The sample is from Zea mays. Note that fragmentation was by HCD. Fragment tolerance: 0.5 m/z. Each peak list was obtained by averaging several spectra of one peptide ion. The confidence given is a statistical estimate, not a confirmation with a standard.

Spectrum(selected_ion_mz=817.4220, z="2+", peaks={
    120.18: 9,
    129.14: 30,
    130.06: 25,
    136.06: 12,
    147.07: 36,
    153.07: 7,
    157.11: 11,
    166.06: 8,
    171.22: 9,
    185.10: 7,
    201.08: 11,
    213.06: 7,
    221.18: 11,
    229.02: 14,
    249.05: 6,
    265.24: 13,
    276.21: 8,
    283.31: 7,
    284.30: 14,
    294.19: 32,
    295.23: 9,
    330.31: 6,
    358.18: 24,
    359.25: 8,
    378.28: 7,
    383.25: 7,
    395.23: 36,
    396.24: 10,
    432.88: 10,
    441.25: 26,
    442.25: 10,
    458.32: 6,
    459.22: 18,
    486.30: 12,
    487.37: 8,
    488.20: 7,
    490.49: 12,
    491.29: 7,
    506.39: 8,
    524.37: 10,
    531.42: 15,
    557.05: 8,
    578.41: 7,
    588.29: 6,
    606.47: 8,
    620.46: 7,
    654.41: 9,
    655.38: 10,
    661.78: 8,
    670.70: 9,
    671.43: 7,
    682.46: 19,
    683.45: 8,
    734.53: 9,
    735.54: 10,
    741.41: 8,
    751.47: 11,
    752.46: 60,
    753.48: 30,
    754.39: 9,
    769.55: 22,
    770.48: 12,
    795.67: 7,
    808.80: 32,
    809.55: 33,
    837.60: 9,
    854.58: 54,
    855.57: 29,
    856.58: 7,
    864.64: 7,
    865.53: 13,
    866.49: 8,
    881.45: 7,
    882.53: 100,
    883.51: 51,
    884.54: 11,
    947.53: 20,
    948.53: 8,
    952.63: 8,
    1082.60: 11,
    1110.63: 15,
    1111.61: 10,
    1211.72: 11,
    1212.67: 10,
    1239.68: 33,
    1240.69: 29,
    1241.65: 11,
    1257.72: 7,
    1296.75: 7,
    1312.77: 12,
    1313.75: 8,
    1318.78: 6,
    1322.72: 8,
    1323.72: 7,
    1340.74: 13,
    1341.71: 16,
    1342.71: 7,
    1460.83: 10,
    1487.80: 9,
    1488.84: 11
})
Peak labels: 120.18 -> imm(F) | 129.14 -> a1 or y1-H2O | 147.07 -> y1 | 276.21 -> y2-H2O | 294.19 -> y2 | 378.28 -> y3-NH3 | 395.23 -> y3 | 396.24 -> y3 13C | 458.32 -> a4 | 486.30 -> b4 | 490.49 -> b9²⁺ | 506.39 -> y4-H2O | 524.37 -> y4 | 620.46 -> b11²⁺ | 654.41 -> a6 | 655.38 -> y5 | 682.46 -> b6 | 683.45 -> b6 13C | 741.41 -> a7 | 751.47 -> b7-H2O | 752.46 -> y6 | 753.48 -> y6 13C | 769.55 -> b7 | 770.48 -> b7 13C | 808.80 -> precursor-H2O²⁺ | 864.64 -> b8-H2O | 865.53 -> y7 | 866.49 -> y7 13C | 882.53 -> b8 | 883.51 -> b8 13C | 952.63 -> y8 | 1082.60 -> a10 | 1110.63 -> b10 | 1111.61 -> b10 13C | 1239.68 -> b11 | 1240.69 -> b11 13C | 1322.72 -> b12-H2O | 1340.74 -> b12 | 1487.80 -> b13
Rank 1: RQNSPVSLPMETFK 0.99
Mods: none
Calculated mass: 1632.8294 Da
Share of listed intensity explained: 52%
Stretches of unproven order: R1-S4, P5-V6